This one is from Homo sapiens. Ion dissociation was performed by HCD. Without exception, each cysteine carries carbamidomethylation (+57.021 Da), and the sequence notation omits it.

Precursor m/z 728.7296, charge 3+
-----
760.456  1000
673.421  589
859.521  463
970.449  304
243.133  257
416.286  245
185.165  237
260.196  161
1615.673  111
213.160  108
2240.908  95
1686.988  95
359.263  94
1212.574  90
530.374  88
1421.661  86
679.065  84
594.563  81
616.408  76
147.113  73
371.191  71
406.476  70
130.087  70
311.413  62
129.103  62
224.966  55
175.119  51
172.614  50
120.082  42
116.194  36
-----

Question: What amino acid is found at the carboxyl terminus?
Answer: That is lysine (K).

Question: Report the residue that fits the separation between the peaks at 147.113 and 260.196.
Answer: Observed difference: 113.083. Matching residue: leucine or isoleucine (L/I). Residue mass: 113.084.

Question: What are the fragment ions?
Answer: [(129.103, "y1-H2O"), (130.087, "y1-NH3"), (147.113, "y1"), (185.165, "a2"), (213.160, "b2"), (243.133, "int. LE"), (260.196, "y2"), (359.263, "y3"), (371.191, "int. EQL"), (416.286, "y4"), (616.408, "y6"), (673.421, "y7"), (760.456, "y8"), (859.521, "y9"), (970.449, "b8"), (1212.574, "b10")]

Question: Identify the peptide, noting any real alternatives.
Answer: IVEQQDEQLELVSGSIGVLK
Estimated confidence: 0.99

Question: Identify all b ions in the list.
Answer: b2, b8 and b10.